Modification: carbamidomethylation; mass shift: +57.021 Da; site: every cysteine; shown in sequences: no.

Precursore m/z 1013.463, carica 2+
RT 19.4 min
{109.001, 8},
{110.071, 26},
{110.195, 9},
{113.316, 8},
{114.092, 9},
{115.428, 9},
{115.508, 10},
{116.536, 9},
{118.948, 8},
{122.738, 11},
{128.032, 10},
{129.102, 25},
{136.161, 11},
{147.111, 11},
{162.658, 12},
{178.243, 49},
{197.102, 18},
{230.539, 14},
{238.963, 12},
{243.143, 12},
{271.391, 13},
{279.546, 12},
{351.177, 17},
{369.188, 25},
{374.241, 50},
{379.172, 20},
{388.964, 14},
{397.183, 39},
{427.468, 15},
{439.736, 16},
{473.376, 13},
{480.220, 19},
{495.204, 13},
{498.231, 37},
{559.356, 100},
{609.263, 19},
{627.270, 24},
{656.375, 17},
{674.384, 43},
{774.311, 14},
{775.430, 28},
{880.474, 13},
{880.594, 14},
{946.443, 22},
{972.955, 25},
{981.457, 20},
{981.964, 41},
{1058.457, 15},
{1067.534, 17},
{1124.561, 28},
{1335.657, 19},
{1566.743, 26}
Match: ATSHTEM[Oxidation]QGYETDGKGGIK
Probability correct: 99%
Could also be: -
Mods: oxidation on M7
Chemical formula: C83H132N24O33S
Theoretical neutral mass: 2024.9109 Da
Backbone bonds with an ion: 11 of 18
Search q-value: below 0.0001
From protein: PorT family protein (CTI18_05610, A0A2G8IBC9)
Residues: 142-160
Organism: Prevotella intermedia
Matched peaks:
mz,ion
110.071,imm. H
129.102,y1-H2O
147.111,y1
243.143,internal GKG
369.188,a4
374.241,y4
379.172,b4-H2O
397.183,b4
480.220,b5-H2O
498.231,b5
559.356,y6
609.263,b6-H2O
627.270,b6
656.375,y7-H2O
674.384,y7
774.311,b7
775.430,y8
981.457,precursor-CH4SO²⁺
981.964,precursor-CH4SO²⁺ 13C
1058.457,b10-CH4SO
1067.534,y10
1124.561,y11
1335.657,y13-CH4SO

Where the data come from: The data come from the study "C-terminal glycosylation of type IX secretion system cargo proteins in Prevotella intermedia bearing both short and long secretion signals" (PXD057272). The analysed material came from Prevotella intermedia ATCC 25611 = DSM 20706. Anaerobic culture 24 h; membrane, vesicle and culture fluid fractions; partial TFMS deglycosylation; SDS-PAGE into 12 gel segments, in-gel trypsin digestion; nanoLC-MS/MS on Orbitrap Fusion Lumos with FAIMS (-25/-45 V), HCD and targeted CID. Sample conditions: strain: ATCC 25611; medium: brain-heart infusion and tryptic soy broth with hemin, vitamin K and cysteine; time: 24 h growth. Digested with trypsin. Instrument = Orbitrap Fusion Lumos.